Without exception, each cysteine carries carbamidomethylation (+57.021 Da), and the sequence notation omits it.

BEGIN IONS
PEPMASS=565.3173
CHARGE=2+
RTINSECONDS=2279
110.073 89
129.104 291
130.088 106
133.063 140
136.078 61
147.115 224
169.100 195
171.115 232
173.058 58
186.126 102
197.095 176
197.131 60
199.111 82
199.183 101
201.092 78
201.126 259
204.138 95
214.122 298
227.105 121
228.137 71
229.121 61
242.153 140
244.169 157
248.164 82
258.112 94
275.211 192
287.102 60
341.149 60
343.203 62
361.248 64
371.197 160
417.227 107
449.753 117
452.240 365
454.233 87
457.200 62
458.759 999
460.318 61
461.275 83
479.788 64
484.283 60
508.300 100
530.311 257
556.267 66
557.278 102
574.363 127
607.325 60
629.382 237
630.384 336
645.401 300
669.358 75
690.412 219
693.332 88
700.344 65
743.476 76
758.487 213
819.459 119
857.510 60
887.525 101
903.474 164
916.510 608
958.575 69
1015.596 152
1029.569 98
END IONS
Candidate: VNPETEVLTK
Chance of being right: 99%
Elemental formula: C49H84N12O18; Error: +15.4 ppm; Share of listed intensity explained: 39%; Bonds covered: 7 of 9; Protein: Flavocytochrome c (RAK27_07835, A0AAW9K2B2); Organism: Carnobacterium maltaromaticum; Neutral mass: 1128.620 Da
Ion assignments:
m/z 129.10: y1-H2O
m/z 130.09: y1-NH3
m/z 147.12: y1
m/z 186.13: a2
m/z 197.10: b2-NH3
m/z 214.12: b2
m/z 248.16: y2
m/z 341.15: int. NPE
m/z 361.25: y3
m/z 449.75: y8-H2O^2
m/z 457.20: int. PETE
m/z 458.76: y8^2
m/z 460.32: y4
m/z 556.27: int. PETEV
m/z 669.36: int. PETEVL
m/z 690.41: y6
m/z 819.46: y7
m/z 916.51: y8
Probable co-eluting peptide: LGAELALADKK (2+), giving b2 171.12, b3 242.15, y2 275.21, b4 371.20, y4 461.28, b5 484.28, y5 574.36, y6 645.40, y7 758.49, y8 887.53, y9 958.58, y10 1015.60

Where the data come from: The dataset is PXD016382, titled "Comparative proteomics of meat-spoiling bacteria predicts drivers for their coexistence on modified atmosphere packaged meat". Sample conditions: material: bacterial cells; medium: meat simulation medium; time: exponential growth phase. Protein digestion was performed with trypsin. Acquisition details: instrument Q Exactive HF-X, fragmentation HCD.